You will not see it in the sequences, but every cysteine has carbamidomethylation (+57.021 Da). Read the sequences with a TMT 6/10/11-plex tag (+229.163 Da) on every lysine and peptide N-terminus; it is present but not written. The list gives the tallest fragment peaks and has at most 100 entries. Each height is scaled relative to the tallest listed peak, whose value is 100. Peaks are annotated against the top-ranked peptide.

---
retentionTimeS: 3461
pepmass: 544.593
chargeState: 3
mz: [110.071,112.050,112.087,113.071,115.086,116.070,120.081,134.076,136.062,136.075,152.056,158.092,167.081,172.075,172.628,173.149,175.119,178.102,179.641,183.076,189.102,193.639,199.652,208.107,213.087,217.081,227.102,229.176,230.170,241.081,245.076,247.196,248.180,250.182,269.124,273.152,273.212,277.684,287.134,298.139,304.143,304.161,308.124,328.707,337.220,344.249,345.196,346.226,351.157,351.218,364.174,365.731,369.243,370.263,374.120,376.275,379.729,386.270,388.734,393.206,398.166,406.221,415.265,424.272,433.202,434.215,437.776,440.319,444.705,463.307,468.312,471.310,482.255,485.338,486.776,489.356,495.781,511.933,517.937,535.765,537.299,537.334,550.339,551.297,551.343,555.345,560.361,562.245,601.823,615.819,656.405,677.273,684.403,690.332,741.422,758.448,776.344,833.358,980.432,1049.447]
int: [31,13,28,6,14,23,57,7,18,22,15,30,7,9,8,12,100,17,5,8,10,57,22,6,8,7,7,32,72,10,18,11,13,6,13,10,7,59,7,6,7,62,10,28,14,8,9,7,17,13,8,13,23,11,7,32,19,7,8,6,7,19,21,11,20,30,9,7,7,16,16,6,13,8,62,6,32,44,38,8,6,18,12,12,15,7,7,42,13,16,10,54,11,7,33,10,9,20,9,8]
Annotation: 175.119 -> y1, 304.161 -> y2, 433.202 -> y3, 562.245 -> y4, 677.273 -> y5, 776.344 -> y6, 833.358 -> y7, 980.432 -> y8, 386.270 -> b1, 193.639 -> b1^2, 485.338 -> b2, 535.765 -> b7^2, 158.092 -> y1-NH3, 287.134 -> y2-NH3, 1049.447 -> y9-H3PO4, 468.312 -> b2-NH3, 277.684 -> b3-H3PO4^2, 351.218 -> b4-H3PO4^2, 758.448 -> b5-H3PO4, 379.729 -> b5-H3PO4^2, 486.776 -> b7-H3PO4^2, 551.297 -> b8-H3PO4^2, 615.819 -> b9-H3PO4^2, 511.933 -> precursor-H3PO4^3, 217.081 -> int. DE-CO, 245.076 -> int. DE, 374.120 -> int. DEE, 112.087 -> R-NH3 immonium, 120.081 -> F immonium, 230.170 -> cleaved tag
Proposed sequence: RVS[Phospho]FGVDEEER, 99%
Formula: C63[13C]4H108N18[15N]O26P; Calculated mass: 1630.7555 Da; Bonds covered: 10 of 10; Protein match: MICOS complex subunit MIC25 (CHCHD6, Q9BRQ6); Residues: 11-21; Residues whose order the peaks leave open: none

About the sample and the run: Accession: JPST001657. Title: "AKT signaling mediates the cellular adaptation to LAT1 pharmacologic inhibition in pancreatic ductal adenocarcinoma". Biological source: Homo sapiens. Digest: trypsin. The instrument was Q Exactive.